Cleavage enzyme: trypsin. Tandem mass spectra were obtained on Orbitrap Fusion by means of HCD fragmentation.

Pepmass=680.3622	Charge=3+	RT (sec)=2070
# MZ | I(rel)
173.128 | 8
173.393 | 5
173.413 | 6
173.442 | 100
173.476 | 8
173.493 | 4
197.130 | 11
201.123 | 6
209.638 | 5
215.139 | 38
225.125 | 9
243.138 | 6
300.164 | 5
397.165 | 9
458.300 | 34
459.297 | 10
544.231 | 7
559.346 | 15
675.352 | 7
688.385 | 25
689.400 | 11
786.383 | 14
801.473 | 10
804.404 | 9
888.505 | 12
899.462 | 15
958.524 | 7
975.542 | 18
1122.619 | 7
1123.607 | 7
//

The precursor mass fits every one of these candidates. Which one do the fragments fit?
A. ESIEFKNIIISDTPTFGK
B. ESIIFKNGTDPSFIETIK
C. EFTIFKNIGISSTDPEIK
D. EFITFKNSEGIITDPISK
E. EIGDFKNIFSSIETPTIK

E (EIGDFKNIFSSIETPTIK). Matched b and y fragment ions: 0 for A, 0 for B, 0 for C, 0 for D and 9 for E.

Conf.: firm, 99%
Labelled peaks: 173.128 = int SI-CO | 201.123 = int SI | 215.139 = a2 | 225.125 = b2-H2O | 243.138 = b2 | 397.165 = b4-H2O | 458.300 = y4 | 544.231 = b5-H2O | 559.346 = y5 | 688.385 = y6 | 786.383 = b7-H2O | 801.473 = y7 | 804.404 = b7 | 888.505 = y8 | 899.462 = b8-H2O | 958.524 = y9-NH3 | 975.542 = y9 | 1122.619 = y10